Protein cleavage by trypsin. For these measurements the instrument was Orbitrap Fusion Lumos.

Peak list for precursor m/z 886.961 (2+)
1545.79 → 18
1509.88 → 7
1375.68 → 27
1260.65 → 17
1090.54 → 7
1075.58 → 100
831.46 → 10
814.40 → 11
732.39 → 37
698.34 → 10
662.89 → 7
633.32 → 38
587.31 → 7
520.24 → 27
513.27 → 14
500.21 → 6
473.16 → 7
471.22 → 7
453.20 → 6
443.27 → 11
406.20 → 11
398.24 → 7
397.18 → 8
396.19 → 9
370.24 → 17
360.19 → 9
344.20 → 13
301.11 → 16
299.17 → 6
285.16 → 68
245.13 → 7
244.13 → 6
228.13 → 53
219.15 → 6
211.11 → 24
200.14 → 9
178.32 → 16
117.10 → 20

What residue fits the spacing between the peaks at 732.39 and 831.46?
The distance between the peaks is 99.07, which fits the residue mass of valine (V), 99.07.

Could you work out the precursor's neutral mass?
The calculation (m/z − 1.00728) × 2 returns 1771.907 Da.

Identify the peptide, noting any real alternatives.
VQGIDGQPFVVLNSGDK
Match confidence: 99%

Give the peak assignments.
1075.58 -> y10+ | 285.16 -> b3+ | 228.13 -> b2+ | 633.32 -> y6+ | 732.39 -> y7+ | 520.24 -> y5+ | 1375.68 -> y13+ | 211.11 -> b2-NH3+ | 1545.79 -> y15+ | 1260.65 -> y12+ | 370.24 -> a4+ | 301.11 -> DGQ internal | 513.27 -> b5+ | 344.20 -> PFV internal | 406.20 -> y4+ | 443.27 -> PFVV internal | 698.34 -> b7+ | 831.46 -> y8+ | 200.14 -> a2+ | 398.24 -> b4+ | 245.13 -> PF internal | 244.13 -> y2-H2O+ | 299.17 -> QGI internal

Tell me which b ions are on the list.
b2, b3, b4, b5 and b7.

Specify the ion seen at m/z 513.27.
It is b5+ at m/z 513.27: the first 5 residues (VQGID), charge 1+.

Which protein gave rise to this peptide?
Cingulin (cgn, Q9PTD7), residues 50 to 66; it is shared, with other genes numbering 3.